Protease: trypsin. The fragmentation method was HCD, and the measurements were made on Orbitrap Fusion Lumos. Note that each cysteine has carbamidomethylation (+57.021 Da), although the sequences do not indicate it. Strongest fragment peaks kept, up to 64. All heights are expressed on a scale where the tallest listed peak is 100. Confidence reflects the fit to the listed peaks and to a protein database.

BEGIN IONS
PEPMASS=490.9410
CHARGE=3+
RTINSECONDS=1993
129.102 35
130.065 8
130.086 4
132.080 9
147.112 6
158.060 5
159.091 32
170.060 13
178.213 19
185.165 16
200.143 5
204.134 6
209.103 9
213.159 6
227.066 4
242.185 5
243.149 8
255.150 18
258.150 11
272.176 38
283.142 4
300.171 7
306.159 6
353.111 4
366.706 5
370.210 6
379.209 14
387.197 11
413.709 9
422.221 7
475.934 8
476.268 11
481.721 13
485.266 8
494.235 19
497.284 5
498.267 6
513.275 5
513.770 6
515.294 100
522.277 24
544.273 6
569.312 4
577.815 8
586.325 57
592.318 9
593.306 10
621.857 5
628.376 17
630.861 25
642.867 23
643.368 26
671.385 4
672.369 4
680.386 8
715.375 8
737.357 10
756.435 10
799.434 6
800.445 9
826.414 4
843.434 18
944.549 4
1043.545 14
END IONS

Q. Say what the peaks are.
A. 147.112 [y1], 515.294 [y4], 258.150 [y4++], 628.376 [y5], 756.435 [y6], 1043.545 [y9], 522.277 [y9++], 642.867 [y11++], 300.171 [b2], 243.149 [b4++], 715.375 [b6], 843.434 [b7], 422.221 [b7++], 129.102 [y1-H2O], 130.086 [y1-NH3], 497.284 [y4-H2O], 498.267 [y4-NH3], 370.210 [y6-NH3++], 513.275 [y9-H2O++], 513.770 [y9-NH3++], 577.815 [y10-NH3++], 569.312 [b5-NH3], 826.414 [b7-NH3], 413.709 [b7-NH3++], 272.176 [a2], 485.266 [p-NH3+++], 242.185 [internal LK], 159.091 [imm W], 643.368 [y11++ iso1]

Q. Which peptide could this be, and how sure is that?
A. WLKGTEQLPRDK (very strong, 98%)
Likely also present: QDGSVDFGR (2+), giving 379.209 [y3], 494.235 [y4], 593.306 [y5], 737.357 [y7]